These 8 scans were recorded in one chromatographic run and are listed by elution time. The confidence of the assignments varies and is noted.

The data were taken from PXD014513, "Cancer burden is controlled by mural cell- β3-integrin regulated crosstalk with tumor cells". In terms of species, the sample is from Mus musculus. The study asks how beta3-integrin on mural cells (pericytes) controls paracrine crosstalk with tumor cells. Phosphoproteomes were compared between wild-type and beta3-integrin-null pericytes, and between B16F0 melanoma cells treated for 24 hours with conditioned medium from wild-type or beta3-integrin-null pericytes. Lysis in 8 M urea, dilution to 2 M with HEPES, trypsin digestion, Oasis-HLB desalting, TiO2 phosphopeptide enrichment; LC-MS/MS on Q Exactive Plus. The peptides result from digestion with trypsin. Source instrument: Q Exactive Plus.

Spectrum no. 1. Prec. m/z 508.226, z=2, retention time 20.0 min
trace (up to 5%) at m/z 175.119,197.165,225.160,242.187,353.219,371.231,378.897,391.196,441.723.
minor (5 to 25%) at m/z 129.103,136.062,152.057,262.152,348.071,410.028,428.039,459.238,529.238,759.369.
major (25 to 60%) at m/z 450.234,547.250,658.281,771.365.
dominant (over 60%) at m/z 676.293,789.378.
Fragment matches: y1 (175.119) | b2-NH3 (225.160) | b2 (242.187) | y2 (262.152) | b3-H2O (353.219) | b3 (371.231) | y3 (391.196) | precursor-H3PO4^2+ (459.238) | y5-H3PO4 (547.250) | y6-H3PO4 (676.293) | y7-H3PO4 (789.378)
Shortlist:
#1 KLES[Phospho]SESR - 60%
#2 KLESS[Phospho]ESR - 35%
Protein's organism: Mus musculus

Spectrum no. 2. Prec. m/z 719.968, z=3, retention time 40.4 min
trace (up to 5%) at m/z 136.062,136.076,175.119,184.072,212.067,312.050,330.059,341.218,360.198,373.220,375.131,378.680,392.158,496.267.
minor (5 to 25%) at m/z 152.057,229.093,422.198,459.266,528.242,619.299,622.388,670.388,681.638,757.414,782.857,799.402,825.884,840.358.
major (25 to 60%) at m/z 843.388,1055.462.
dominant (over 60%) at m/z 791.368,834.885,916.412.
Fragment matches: imm. Y (136.076) | y1 (175.119) | b2-NH3 (212.067) | b2 (229.093) | y3 (360.198) | b3-NH3 (375.131) | y6^2+ (378.680) | b3 (392.158) | y7^2+ (422.198) | y4 (459.266) | y9^2+ (528.242) | y5 (619.299) | y14-H3PO4^2+ (791.368) | y15-H3PO4^2+ (834.885) | y14^2+ (840.358) | y7 (843.388) | y16-H3PO4^2+ (916.412) | y9 (1055.462)
Shortlist:
#1 NNYSPGRFS[Phospho]PDSHC[Carbamidomethyl]VANR - 99%
Share of listed intensity explained: 78%; Protein's organism: Mus musculus

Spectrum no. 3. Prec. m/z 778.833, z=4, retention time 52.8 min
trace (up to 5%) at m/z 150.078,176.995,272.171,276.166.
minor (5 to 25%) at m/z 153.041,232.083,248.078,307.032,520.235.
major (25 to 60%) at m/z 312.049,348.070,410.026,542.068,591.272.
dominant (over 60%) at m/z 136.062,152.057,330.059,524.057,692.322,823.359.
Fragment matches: y2 (276.166) | y4 (520.235) | y5 (591.272) | y6 (692.322) | y7 (823.359)
Shortlist:
#1 S[Phospho]QEMVHLVNKEPSETPDQC[Carbamidomethyl]MTADETR - 45%
#2 SQEMVHLVNKEPSET[Phospho]PDQC[Carbamidomethyl]MTADETR - 10%
#3 something unlisted - 45%

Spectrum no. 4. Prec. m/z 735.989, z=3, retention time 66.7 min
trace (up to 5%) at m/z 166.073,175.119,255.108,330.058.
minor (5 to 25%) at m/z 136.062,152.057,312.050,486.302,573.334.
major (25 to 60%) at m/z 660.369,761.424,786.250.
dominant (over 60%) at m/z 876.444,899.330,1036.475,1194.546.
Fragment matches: y1 (175.119) | y4 (486.302) | y5 (573.334) | y6 (660.369) | y7 (761.424) | b6 (786.250) | y8 (876.444) | b7 (899.330) | y9 (1036.475) | y11 (1194.546)
Shortlist:
#1 TRS[Phospho]MDDLLSAC[Carbamidomethyl]DTSSPLTR - 75%
#2 T[Phospho]RSMDDLLSAC[Carbamidomethyl]DTSSPLTR - 20%
Protein's organism: Mus musculus

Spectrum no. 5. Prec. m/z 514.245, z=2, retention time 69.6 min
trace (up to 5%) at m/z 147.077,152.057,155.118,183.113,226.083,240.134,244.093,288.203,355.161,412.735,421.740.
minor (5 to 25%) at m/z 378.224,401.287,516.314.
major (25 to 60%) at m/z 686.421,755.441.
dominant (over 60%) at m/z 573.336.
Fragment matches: a2 (147.077) | b3-H3PO4 (244.093) | y2 (288.203) | y7-H3PO4^2+ (378.224) | y3 (401.287) | y8-H3PO4^2+ (421.740) | y4 (516.314) | y5 (573.336) | y6 (686.421) | y7-H3PO4 (755.441)
Shortlist:
#1 SSS[Phospho]LGDLLR - 98%
Share of listed intensity explained: 93%; Protein's organism: Mus musculus

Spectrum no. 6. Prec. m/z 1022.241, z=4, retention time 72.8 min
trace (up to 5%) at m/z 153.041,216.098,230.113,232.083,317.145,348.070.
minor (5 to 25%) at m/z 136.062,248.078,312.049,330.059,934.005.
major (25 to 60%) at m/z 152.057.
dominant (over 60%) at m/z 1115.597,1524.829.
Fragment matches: b2 (216.098) | internal-TQ (230.113) | b3 (317.145) | y9 (1115.597) | y13 (1524.829)
Shortlist:
#1 TNTSSVTTTITQATATANTANTENS[Phospho]PQALHNSQFLLTR - 15%
#2 TNTS[Phospho]SVTTTITQATATANTANTENSPQALHNSQFLLTR - 5%
#3 TNTSS[Phospho]VTTTITQATATANTANTENSPQALHNSQFLLTR - 5%
#4 something unlisted - 75%

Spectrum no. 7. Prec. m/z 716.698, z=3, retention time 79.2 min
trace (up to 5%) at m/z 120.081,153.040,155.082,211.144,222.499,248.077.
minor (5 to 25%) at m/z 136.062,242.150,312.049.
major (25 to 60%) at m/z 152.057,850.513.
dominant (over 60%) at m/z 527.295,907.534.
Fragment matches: internal-GP (155.082) | internal-PL (211.144) | b2 (242.150) | y5 (527.295) | y8 (850.513) | y9 (907.534)
Shortlist:
#1 LQIGPPS[Phospho]PGDAQGPLLPSPAR - 60%
#2 something unlisted - 40%

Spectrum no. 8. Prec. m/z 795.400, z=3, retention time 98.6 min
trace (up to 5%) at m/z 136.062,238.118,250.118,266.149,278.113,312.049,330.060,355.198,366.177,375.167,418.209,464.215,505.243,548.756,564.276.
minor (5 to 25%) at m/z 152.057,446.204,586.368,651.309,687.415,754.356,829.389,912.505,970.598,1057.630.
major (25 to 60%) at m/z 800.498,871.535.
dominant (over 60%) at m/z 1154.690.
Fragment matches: internal-PPA (266.149) | internal-PSVA (355.198) | b5-H3PO4 (464.215) | y5 (586.368) | y6 (687.415) | y7 (800.498) | y8 (871.535) | y9 (970.598) | y10 (1057.630) | y11 (1154.690)
Shortlist:
#1 [Acetyl]-SS[Phospho]PPAPGTAGPTSPSVALTNLALR - 35%
#2 [Acetyl]-SSPPAPGTAGPTS[Phospho]PSVALTNLALR - 30%
#3 [Acetyl]-S[Phospho]SPPAPGTAGPTSPSVALTNLALR - 10%
#4 [Acetyl]-SSPPAPGT[Phospho]AGPTSPSVALTNLALR - 5%
#5 something unlisted - 20%
Protein's organism: Mus musculus